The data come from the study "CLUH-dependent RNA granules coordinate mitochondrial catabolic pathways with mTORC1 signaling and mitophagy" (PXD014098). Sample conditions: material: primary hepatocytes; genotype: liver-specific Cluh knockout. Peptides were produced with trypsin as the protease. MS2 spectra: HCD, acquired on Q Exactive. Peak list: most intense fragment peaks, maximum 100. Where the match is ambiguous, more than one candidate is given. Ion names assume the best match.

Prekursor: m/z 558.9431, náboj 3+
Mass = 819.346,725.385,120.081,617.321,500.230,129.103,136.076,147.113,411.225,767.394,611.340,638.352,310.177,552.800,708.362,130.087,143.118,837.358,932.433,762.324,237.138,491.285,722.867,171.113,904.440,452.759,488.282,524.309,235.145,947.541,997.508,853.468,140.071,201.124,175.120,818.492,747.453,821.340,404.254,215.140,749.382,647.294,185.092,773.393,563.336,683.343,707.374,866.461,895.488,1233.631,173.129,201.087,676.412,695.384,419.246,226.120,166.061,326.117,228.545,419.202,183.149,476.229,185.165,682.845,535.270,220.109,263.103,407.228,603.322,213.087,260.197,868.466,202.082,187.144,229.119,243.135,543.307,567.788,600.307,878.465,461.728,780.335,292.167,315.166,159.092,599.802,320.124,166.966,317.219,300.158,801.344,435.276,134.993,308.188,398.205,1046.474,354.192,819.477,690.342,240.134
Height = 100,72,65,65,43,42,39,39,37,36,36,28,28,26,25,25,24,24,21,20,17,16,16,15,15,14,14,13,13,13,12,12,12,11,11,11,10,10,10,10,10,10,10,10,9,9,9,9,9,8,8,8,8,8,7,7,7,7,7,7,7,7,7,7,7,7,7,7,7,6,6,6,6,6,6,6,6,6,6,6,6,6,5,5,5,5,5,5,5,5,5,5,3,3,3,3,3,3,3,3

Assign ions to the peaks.
147.113 (y(1)), 310.177 (y(2)), 411.225 (y(3)), 524.309 (y(4)), 611.340 (y(5)), 725.385 (y(6)), 895.488 (y(8)), 722.867 (y(12)^2), 773.393 (y(13)^2), 780.335 (b(6)), 837.358 (b(7)), 129.103 (y(1)-H2O), 130.087 (y(1)-NH3), 292.167 (y(2)-H2O), 707.374 (y(6)-H2O), 708.362 (y(6)-NH3), 354.192 (y(6)-H2O^2), 878.465 (y(8)-NH3), 213.087 (b(2)-H2O), 500.230 (b(4)-H2O), 647.294 (b(5)-H2O), 762.324 (b(6)-H2O), 819.346 (b(7)-H2O), 932.433 (b(8)-H2O), 1046.474 (b(9)-H2O), 143.118 (internal-GL-CO), 171.113 (internal-GL), 173.129 (internal-SL-CO), 187.144 (internal-LT-CO), 201.124 (internal-SL), 202.082 (internal-NS), 215.140 (internal-LT), 263.103 (internal-FD), 315.166 (internal-LNS), 320.124 (internal-FDG), 419.202 (internal-RFD), 476.229 (internal-RFDG), 120.081 (Imm-F), 136.076 (Imm-Y)

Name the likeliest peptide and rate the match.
{"ETMRFDGLNSLTYK": 0.99}

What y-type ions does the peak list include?
y1, y2, y3, y4, y5, y6, y8, y12 and y13.